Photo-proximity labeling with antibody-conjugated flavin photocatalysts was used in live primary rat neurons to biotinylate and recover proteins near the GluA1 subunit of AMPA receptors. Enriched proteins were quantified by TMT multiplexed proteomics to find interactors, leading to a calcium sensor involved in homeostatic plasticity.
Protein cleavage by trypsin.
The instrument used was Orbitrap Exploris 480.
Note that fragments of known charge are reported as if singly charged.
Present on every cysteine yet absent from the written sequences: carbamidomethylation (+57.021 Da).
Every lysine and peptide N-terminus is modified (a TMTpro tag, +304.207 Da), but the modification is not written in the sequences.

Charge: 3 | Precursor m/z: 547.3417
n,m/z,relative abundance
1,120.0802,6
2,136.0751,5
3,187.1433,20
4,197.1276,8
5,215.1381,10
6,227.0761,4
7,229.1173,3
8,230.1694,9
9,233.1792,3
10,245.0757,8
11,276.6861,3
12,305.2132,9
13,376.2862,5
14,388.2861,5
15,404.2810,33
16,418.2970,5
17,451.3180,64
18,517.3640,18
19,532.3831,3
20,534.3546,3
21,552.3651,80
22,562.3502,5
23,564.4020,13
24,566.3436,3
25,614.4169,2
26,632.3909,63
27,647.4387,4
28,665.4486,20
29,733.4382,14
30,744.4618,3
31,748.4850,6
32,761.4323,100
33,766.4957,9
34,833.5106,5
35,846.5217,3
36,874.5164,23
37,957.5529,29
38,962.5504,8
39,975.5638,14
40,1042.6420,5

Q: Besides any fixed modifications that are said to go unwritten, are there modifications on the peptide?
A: No modification to report.

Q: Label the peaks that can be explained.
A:
451.3180,y1 +K
552.3651,y2 +T
276.6861,y2 2+
665.4486,y3 +L
766.4957,y4 +T
404.2810,b1 +V
517.3640,b2 +L
632.3909,b3 +D
761.4323,b4 +E
874.5164,b5 +L
975.5638,b6 +T
534.3546,y2-H2O
647.4387,y3-H2O
748.4850,y4-H2O
957.5529,b6-H2O
376.2862,a1
733.4382,a4
846.5217,a5
187.1433,int. LT-CO
197.1276,int. LT-H2O
215.1381,int. LT
229.1173,int. LD
245.0757,int. DE
305.2132,cleaved tag

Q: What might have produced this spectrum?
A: VLDELTLTK, 0.99

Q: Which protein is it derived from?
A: Keratin, type I cytoskeletal 10 (KRT10, P13645, Homo sapiens), residues 258 to 266.

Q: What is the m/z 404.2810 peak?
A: The signal at m/z 404.2810 corresponds to b1, namely the first residue (V), charge 1+.